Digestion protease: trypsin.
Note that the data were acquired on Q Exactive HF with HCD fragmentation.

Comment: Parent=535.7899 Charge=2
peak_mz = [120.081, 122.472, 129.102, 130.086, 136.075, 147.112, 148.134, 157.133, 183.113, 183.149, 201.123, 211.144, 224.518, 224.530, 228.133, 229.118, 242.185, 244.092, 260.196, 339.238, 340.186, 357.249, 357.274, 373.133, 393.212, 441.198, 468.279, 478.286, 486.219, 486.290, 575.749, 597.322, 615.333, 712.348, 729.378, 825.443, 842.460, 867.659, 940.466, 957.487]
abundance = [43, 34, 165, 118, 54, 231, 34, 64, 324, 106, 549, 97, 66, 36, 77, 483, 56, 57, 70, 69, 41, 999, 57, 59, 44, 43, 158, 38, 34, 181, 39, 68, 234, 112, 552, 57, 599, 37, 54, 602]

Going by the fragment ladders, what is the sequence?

The precursor ion at m/z 535.7899 carries charge 2+, so its neutral mass is 1069.565 Da.

y series, read from the C-terminus, starting from water plus a proton (19.018):
y1 147.112: +128.094 = K
y2 260.196: +113.084 = L/I
y3 357.249: +97.053 = P
y4 486.290: +129.041 = E
y5 615.333: +129.043 = E
y6 729.378: +114.045 = N
y7 842.460: +113.082 = L/I
y8 957.487: +115.027 = D
Whole peptide (MH+) minus the last y ion: 113.09 = L/I

The sequence assigned to this spectrum is LDLNEEPLK, and its computed mass is 1069.566 Da. The mass differences alone cannot distinguish L from I.

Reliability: 0.99
Peak identities:
y1-H2O: 129.102
y1-NH3: 130.086
y1: 147.112
internal-PL-CO: 183.149
a2: 201.123
internal-PL: 211.144
internal-LN: 228.133
b2: 229.118
y2-H2O: 242.185
internal-NE: 244.092
y2: 260.196
y3-H2O: 339.238
internal-EPL: 340.186
y3: 357.249
internal-NEE: 373.133
y4-H2O: 468.279
internal-LNEE: 486.219
y4: 486.290
y5-H2O: 597.322
y5: 615.333
y6-NH3: 712.348
y6: 729.378
y7: 842.460
y8-NH3: 940.466
y8: 957.487